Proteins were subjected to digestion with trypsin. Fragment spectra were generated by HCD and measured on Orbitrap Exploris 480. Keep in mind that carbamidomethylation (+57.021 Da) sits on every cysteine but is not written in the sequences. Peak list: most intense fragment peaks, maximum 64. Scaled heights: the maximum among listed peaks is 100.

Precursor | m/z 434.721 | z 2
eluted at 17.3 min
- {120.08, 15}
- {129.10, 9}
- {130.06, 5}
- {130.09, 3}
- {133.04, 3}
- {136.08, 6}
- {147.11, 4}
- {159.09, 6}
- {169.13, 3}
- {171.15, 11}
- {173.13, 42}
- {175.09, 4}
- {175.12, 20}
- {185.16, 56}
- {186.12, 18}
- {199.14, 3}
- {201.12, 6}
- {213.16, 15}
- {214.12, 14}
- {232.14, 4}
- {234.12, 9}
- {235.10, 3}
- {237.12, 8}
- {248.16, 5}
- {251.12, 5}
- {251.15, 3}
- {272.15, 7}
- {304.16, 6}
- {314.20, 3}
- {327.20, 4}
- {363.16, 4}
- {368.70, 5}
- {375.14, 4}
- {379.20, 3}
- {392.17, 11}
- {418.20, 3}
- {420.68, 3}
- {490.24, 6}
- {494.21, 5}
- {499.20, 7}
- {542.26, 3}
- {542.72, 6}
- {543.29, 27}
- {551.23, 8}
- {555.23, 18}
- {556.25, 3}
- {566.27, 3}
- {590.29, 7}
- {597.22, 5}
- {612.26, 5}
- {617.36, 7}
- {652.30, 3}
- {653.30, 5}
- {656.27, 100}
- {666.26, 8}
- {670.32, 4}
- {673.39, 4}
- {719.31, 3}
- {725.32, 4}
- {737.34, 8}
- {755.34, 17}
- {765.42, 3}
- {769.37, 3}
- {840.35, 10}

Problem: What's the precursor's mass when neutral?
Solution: Using (m/z − 1.00728) × 2, the mass is 867.427 Da.

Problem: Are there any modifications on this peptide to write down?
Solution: No modifications to list.

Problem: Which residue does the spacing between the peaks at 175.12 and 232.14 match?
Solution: With a residue mass of 57.02, glycine (G) matches the gap of 57.02.

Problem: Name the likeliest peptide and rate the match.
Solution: LVTYCGR
Match confidence: high

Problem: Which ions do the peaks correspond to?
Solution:
| m/z | ion |
|---|---|
| 175.12 | y1 |
| 232.14 | y2 |
| 392.17 | y3 |
| 555.23 | y4 |
| 656.27 | y5 |
| 755.34 | y6 |
| 213.16 | b2 |
| 314.20 | b3 |
| 375.14 | y3-NH3 |
| 737.34 | y6-H2O |
| 185.16 | a2 |
| 173.13 | internal VT-CO |
| 201.12 | internal VT |
| 133.04 | Imm-C(cam) |
| 136.08 | Imm-Y |

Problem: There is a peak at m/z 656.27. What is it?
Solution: Identity of m/z 656.27: y5 - the last 5 residues (TYCGR), charge 1+.

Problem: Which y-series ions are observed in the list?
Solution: y1, y2, y3, y4, y5 and y6.